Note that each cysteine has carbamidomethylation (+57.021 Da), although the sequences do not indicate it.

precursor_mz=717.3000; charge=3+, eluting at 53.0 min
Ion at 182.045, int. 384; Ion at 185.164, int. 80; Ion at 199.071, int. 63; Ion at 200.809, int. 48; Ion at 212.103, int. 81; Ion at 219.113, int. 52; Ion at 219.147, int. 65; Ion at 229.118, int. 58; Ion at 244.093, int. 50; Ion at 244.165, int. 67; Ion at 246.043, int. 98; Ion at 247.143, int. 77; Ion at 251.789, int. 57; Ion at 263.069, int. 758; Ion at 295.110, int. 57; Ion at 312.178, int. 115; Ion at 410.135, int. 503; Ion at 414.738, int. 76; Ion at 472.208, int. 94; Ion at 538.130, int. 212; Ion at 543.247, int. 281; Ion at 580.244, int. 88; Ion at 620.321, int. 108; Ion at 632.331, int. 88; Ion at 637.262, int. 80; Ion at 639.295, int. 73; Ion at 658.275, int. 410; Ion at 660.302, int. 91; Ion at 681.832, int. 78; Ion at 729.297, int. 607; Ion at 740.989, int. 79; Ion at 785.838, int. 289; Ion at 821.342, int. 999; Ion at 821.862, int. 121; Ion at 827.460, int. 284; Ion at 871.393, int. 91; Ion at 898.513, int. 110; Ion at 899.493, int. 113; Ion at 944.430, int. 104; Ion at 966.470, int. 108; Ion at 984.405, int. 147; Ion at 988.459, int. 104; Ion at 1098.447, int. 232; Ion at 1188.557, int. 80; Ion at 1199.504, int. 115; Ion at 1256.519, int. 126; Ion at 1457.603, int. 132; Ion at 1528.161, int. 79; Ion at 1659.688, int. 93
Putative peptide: DM(+15.99)FVALGGSGTNYYDACHR
Est. probability: 0.90
PTMs: oxidation on M2
Molecular formula: C91H132N26O31S2
Monoisotopic mass: 2148.8993 Da
Error: -9.8 ppm
Bonds covered: 13 of 18
Interpreted peaks: b2-CH4SO = 199.071, internal FV = 247.143, b2 = 263.069, internal M(+15.99)F = 295.110, y2 = 312.178, b3 = 410.135, y3 = 472.208, y4 = 543.247, b5 = 580.244, y5 = 658.275, y13++ = 729.297, y14++ = 785.838, y6 = 821.342, y17++ = 944.430, y7 = 984.405, y8 = 1098.447, y9 = 1199.504, y10 = 1256.519, y13 = 1457.603

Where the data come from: In terms of species, the sample is from Homo sapiens. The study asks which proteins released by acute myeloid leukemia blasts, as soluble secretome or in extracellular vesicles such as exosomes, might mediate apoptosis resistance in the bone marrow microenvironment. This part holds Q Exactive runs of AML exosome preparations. The sample was digested using trypsin. These are HCD spectra.